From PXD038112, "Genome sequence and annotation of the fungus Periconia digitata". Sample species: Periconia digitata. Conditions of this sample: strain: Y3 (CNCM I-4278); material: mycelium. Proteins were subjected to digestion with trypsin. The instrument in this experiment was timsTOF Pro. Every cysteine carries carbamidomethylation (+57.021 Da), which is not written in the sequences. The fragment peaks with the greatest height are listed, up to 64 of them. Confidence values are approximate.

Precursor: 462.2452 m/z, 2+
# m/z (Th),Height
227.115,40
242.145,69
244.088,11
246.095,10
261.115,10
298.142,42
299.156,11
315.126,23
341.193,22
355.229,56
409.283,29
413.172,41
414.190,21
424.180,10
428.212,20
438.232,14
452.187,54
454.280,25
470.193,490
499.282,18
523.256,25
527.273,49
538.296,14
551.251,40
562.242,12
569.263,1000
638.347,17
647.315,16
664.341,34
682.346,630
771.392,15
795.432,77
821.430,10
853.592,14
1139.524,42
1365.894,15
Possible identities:
#1 GALLVGDAAH: 99%
Mods: none; Theoretical neutral mass: 922.4872 Da; Intensity explained: 84%; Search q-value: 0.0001; Source protein: FAD-binding domain-containing protein (PDIGIT_LOCUS2288, A0A9W4XEU3); Stretches of unproven order: G1-A2, D7-A8, A9-H10
Peak labels: 227.115 [y2]; 242.145 [b3]; 315.126 [internal GDAA]; 355.229 [b4]; 413.172 [y4]; 452.187 [y5-H2O]; 470.193 [y5]; 551.251 [y6-H2O]; 569.263 [y6]; 664.341 [y7-H2O]; 682.346 [y7]; 795.432 [y8]